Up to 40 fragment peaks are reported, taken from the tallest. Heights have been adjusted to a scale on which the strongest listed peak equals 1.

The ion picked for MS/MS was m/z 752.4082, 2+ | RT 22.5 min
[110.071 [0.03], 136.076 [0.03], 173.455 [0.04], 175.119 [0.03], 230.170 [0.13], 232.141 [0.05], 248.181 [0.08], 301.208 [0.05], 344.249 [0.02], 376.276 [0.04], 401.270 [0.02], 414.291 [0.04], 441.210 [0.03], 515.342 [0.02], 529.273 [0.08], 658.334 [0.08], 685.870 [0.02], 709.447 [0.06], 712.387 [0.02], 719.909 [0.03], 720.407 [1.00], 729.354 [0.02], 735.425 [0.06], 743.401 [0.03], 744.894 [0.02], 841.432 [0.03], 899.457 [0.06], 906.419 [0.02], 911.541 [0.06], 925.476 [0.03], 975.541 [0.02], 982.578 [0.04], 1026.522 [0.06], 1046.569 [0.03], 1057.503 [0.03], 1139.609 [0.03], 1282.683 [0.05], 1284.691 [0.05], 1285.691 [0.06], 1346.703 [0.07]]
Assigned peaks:
y(1)	175.119
tag ion	230.170
y(2)	232.141
b(1)	301.208
b(2)	414.291
y(4)-NH3	441.210
b(3)	515.342
y(5)	529.273
parent-CH4SO++	720.407
y(7)	729.354
parent-H2O++	743.401
b(7)-CH4SO	911.541
y(9)-CH4SO	925.476
b(7)	975.541
b(8)-CH4SO	982.578
y(10)-CH4SO	1026.522
b(8)	1046.569
y(11)-CH4SO	1139.609
ID: (tmt)-ALTM(ox)LAEAPEGR [0.90]
Modified residues: a TMT 6/10/11-plex tag on the N-terminus and oxidation on M4
Error: +3.5 ppm
Bonds covered: 8 of 11
Species: Homo sapiens
Neutral mass: 1502.802 Da
Order taken from the database: M4-L5, A6-E7, P9-E10

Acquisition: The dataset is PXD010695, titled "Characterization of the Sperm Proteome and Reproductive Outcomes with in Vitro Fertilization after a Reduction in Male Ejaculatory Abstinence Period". Species: Homo sapiens. Sample conditions: material: sperm from semen; clinical group: normal. Proteolysis was carried out with trypsin. Fragmentation by HCD; spectra measured on Orbitrap Fusion.